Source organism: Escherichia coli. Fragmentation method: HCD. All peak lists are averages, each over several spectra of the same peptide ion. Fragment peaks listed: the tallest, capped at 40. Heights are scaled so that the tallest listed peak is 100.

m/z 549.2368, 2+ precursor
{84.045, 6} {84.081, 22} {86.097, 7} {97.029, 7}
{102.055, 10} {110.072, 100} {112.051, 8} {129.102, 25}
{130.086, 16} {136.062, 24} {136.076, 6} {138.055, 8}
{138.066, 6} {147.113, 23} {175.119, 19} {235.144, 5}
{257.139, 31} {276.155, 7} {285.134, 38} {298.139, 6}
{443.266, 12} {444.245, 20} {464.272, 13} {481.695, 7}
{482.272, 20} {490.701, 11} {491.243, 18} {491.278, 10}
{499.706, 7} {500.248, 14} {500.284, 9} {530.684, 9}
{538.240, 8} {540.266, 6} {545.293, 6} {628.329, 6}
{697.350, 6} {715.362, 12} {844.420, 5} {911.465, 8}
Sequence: HFST[+79.9663]TPAEK
Assignment confidence: tentative, 40%
Alternative assignments: HFS[+79.9663]TTPAEK (doubtful, 30%); HFSTT[+79.9663]PAEK (doubtful, 25%)
The peaks do not settle the modification site.
Protein: Glucose-6-phosphate isomerase (pgi, P0A6T1) | Position in protein: 303-311 | Taxon: Escherichia coli
Peak labels (first sequence): y1 (147.113), y2 (276.155), y4 (444.245), y5 (545.293), b2 (285.134), y1-H2O (129.102), y1-NH3 (130.086), y6-H3PO4 (628.329), y7-H3PO4 (715.362), a2 (257.139), precursor-H3PO4(2+) (500.248), int(PAE) (298.139), E-H2O immonium (84.045), K-NH3 immonium (84.081), E immonium (102.055), H immonium (110.072)